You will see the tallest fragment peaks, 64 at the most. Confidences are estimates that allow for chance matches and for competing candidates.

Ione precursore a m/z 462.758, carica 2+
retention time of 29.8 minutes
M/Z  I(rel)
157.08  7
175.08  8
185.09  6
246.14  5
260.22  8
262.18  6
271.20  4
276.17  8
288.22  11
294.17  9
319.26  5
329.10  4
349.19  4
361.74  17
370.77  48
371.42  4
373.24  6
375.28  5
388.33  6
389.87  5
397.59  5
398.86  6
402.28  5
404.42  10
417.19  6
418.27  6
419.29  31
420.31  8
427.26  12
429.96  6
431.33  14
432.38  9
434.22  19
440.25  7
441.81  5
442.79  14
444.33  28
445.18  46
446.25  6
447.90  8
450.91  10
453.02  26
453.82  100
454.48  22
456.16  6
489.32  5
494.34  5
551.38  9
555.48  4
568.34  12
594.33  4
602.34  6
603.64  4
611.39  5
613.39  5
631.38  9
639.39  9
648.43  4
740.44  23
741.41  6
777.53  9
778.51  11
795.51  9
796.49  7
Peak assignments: 294.17: y2 +FK, 431.33: y3 +H, 568.34: y4 +H, 639.39: y5 +A, 740.44: y6 +T, 370.77: y6++, 427.26: y7++ +L, 185.09: b2 +AL, 494.34: b5 +TAH, 631.38: b6 +H, 778.51: b7 +F, 276.17: y2-H2O, 361.74: y6-H2O++, 613.39: b6-H2O, 453.82: p-H2O++, 741.41: y6 M+1
Putative peptide: ALTAHHFK
Estimated confidence: 0.99
Mods: none
Formula: C43H65N13O10
Calculated monoisotopic mass: 923.4977 Da
Observed mass: 923.501 Da

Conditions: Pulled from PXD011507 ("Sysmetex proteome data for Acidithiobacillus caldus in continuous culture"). Organism(s): Acidithiobacillus caldus. Reference proteome of the acidophilic sulfur-oxidising bacterium Acidithiobacillus caldus grown axenically in continuous culture, part of a biomining project studying planktonic and biofilm cells of single and mixed acidophile cultures on chalcopyrite. Acetone-precipitated proteins dissolved in urea/thiourea, reduced with DTT, alkylated with iodoacetamide, digested with LysC then trypsin, desalted on STAGE tips; nano-LC with a 180 min gradient, Orbitrap MS/MS, positive mode, data-dependent acquisition. The sample: strain: DSM 8584; genome: GCF_000175575.2; setting: axenic continuous culture, 38 °C; medium: Mackintosh basal salt medium with 5 mM potassium tetrathionate, pH 2.0. Digestion of the proteins employed trypsin. Measured on LTQ Orbitrap Elite (CID). Fragment masses are of low resolution, good to about 0.5 m/z.